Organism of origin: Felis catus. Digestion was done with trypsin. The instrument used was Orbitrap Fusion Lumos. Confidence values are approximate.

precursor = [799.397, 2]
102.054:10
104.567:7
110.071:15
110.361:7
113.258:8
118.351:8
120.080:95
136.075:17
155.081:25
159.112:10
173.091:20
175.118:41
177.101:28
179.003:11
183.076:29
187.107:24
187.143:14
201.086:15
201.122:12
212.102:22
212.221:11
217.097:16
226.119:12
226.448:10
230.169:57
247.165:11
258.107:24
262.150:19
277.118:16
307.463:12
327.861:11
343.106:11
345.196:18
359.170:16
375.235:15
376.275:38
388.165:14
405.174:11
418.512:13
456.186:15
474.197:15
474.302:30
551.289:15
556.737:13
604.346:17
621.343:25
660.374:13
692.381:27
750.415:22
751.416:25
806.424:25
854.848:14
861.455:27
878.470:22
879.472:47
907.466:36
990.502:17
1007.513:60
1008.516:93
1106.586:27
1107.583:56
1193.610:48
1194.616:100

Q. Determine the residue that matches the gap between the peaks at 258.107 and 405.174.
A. Spacing 147.067 -> phenylalanine (F), residue mass 147.068.

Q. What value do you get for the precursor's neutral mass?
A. 1596.779 Da = 2 × (m/z − 1.00728).

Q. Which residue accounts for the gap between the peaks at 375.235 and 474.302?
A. They sit 99.067 apart, and that matches valine (V) (residue mass 99.068).

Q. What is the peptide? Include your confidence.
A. EAGFSVEQFEVISR (confidence 99%)

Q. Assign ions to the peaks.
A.
ion	m/z
y(1)	175.12
y(2)	262.15
y(3)	375.24
y(4)	474.30
y(6)	750.42
y(7)	878.47
y(8)	1007.51
y(9)	1106.59
y(10)	1193.61
b(2)	201.09
b(3)	258.11
b(4)	405.17
b(2)-H2O	183.08
b(5)-H2O	474.20
a(1)	102.05
a(2)	173.09
Imm-F	120.08

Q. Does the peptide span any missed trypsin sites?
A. There are none.

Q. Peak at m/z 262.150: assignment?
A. You are looking at y(2) at m/z 262.150, which corresponds to the last 2 residues (SR), charge 1+.